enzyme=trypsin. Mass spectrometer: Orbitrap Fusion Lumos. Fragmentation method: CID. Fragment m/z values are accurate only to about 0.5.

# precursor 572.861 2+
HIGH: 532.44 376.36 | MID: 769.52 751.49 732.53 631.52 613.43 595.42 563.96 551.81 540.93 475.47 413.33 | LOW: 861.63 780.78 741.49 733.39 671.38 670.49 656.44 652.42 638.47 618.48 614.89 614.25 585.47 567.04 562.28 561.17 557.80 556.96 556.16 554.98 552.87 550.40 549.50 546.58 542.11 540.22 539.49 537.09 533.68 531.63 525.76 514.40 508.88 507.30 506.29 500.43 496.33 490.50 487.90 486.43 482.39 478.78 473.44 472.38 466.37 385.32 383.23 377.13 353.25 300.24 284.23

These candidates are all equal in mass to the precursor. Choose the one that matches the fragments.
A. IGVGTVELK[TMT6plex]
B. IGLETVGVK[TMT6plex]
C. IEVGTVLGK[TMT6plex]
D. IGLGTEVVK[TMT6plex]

Choice B (IGLETVGVK[TMT6plex]).

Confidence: confident
Peak assignments:
  376.36 y1
  413.33 b4
  475.47 y2
  487.90 y7 2+
  496.33 b5-H2O
  532.44 y3
  563.96 parent-H2O 2+
  585.47 a6
  595.42 b6-H2O
  613.43 b6
  614.25 b6 isotope
  631.52 y4
  652.42 b7-H2O
  670.49 b7
  671.38 b7 isotope
  732.53 y5
  733.39 y5 isotope
  741.49 a8
  751.49 b8-H2O
  769.52 b8
  861.63 y6